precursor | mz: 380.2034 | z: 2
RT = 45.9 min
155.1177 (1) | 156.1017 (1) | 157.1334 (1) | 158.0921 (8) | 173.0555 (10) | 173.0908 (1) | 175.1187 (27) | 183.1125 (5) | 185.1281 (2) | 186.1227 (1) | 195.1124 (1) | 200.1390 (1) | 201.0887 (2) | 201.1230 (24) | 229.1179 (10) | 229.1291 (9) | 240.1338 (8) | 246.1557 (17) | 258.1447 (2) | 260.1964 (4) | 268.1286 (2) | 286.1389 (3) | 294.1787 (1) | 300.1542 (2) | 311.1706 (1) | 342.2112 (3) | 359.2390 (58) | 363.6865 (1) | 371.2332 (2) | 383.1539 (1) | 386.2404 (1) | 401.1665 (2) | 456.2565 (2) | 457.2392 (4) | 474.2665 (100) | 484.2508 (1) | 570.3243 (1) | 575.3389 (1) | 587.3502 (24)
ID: GDIDIAR
Match confidence: secure
Mods: none
Elemental formula: C31H54N10O12
Calculated mass: 758.3923 Da
Precursor error: -0.0 ppm
Explained intensity: 90%
Cleavages seen: 5 of 6
Protein match: Peptide/opine/nickel uptake family ABC transporter, periplasmic substrate-binding protein (SPO1543, Q5LT71)
Location: 258-264
Organism: Ruegeria pomeroyi
Order not shown by the fragments: G1-D2
Ions assigned:
ion	m/z
y4	474.2665
y3	359.2390
y1	175.1187
int(DI-CO)	201.1230
y5	587.3502
y2	246.1557
int(DI)	229.1179
b2	173.0555
y2-NH3	229.1291
y1-NH3	158.0921
y4-NH3	457.2392
y3-NH3	342.2112
b3	286.1389
y4-H2O	456.2565
int(DIA)	300.1542
b4	401.1665
int(IA)	185.1281
b3-H2O	268.1286
a3	258.1447
int(IA-CO)	157.1334
y5(2+)	294.1787
y5-NH3	570.3243
b4-H2O	383.1539

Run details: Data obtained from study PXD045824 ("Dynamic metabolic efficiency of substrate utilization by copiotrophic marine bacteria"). Species in the dataset: Alteromonas macleodii and Ruegeria pomeroyi DSS-3. Recorded for this sample: strain: DSS-3; material: cells; medium: acetate. Digestion: trypsin. Spectrometer: Orbitrap Fusion.